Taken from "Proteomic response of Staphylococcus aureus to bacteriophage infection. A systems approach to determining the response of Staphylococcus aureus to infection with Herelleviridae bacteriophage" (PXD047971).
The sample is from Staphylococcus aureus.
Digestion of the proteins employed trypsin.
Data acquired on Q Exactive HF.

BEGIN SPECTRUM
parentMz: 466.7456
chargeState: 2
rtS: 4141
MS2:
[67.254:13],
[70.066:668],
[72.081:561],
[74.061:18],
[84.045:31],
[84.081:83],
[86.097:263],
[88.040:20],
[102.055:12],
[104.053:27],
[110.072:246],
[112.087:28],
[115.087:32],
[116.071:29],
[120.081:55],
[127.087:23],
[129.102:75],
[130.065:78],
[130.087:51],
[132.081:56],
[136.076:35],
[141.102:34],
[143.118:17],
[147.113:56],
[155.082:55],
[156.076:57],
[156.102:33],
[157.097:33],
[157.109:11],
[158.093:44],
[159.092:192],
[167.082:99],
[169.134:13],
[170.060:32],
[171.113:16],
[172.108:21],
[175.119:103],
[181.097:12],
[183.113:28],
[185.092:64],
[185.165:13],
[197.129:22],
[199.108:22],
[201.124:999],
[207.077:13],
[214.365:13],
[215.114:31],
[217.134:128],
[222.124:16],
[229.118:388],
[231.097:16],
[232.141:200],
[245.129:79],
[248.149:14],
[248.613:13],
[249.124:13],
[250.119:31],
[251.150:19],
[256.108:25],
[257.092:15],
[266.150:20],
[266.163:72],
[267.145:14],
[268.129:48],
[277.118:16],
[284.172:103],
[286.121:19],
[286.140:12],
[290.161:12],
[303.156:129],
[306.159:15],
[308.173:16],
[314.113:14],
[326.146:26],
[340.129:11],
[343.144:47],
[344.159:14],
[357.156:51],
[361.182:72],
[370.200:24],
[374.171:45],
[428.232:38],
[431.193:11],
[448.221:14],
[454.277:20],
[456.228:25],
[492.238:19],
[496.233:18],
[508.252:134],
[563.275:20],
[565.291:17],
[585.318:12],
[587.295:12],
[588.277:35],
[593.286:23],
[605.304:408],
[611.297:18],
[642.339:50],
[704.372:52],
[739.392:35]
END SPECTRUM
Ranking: {"DIVPFEGR": 0.99}
PTMs: none
Error: +0.3 ppm
Explained intensity: 64%
Bonds covered: 6 of 7
Observed mass: 931.477 Da
Order taken from the database: D1-I2
Explained peaks:
175.12	y1
232.14	y2
361.18	y3
508.25	y4
605.30	y5
303.16	y5(2+)
704.37	y6
229.12	b2
157.11	y1-H2O
158.09	y1-NH3
215.11	y2-NH3
344.16	y3-NH3
587.30	y5-H2O
588.28	y5-NH3
88.04	a1
201.12	a2
169.13	int. VP-CO
197.13	int. VP
217.13	int. PF-CO
245.13	int. PF
249.12	int. FE-CO
277.12	int. FE
374.17	int. PFE
431.19	int. PFEG
70.07	Imm-P
72.08	Imm-V
84.05	Imm-E-H2O
86.10	Imm-L/I
102.06	Imm-E
112.09	Imm-R-NH3
120.08	Imm-F